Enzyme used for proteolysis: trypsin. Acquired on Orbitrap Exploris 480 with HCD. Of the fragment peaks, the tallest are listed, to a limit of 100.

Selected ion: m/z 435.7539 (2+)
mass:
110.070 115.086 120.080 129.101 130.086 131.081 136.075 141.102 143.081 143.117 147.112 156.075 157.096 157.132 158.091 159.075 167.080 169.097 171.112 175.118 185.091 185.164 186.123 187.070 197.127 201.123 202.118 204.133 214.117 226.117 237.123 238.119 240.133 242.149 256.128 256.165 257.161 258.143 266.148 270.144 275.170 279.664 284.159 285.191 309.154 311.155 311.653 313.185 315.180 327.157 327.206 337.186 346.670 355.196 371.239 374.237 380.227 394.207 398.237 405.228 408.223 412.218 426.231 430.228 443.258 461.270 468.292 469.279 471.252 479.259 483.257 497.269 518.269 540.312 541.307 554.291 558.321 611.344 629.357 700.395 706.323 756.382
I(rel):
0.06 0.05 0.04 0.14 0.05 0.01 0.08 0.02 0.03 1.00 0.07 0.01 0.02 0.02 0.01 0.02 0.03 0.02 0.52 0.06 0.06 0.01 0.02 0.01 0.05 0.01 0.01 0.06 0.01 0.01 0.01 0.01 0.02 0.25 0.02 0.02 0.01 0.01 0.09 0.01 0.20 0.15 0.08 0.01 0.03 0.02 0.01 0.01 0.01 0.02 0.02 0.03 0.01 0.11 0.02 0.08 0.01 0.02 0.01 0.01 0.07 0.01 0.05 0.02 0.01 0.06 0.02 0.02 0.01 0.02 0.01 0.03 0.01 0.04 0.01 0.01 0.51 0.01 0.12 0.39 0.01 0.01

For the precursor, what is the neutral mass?
Multiplying (m/z − 1.00728) by 2 gives a neutral mass of 869.493 Da.

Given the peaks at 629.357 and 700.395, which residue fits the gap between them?
It works out to 71.038, which fits alanine (A) (residue mass 71.037).

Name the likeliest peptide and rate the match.
AVAAPSVAGK (confident)

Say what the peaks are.
y1 +K (147.112) | y2 +G (204.133) | y3 +A (275.170) | y4 +V (374.237) | y5 +S (461.270) | y6 +P (558.321) | y6^2+ (279.664) | y7 +A (629.357) | y7^2+ (315.180) | y8 +A (700.395) | b2 +AV (171.112) | b3 +A (242.149) | b4 +A (313.185) | b6 +PS (497.269) | y1-H2O (129.101) | y1-NH3 (130.086) | y2-H2O (186.123) | y3-H2O (257.161) | y3-NH3 (258.143) | y5-H2O (443.258) | y6-H2O (540.312) | y7-H2O (611.344) | b6-H2O (479.259) | a2 (143.117) | a4 (285.191) | internal AA-CO (115.086) | internal AP-CO (141.102) | internal AA (143.081) | internal PS-CO (157.096) | internal PS-H2O (167.080) | internal AP (169.097) | internal PS (185.091) | internal APS-H2O (238.119) | internal AAP (240.133) | internal APS (256.128) | internal PSV-H2O (266.148) | internal PSV (284.159) | internal APSV (355.196) | internal PSVAG (412.218)

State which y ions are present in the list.
y1, y2, y3, y4, y5, y6, y7 and y8.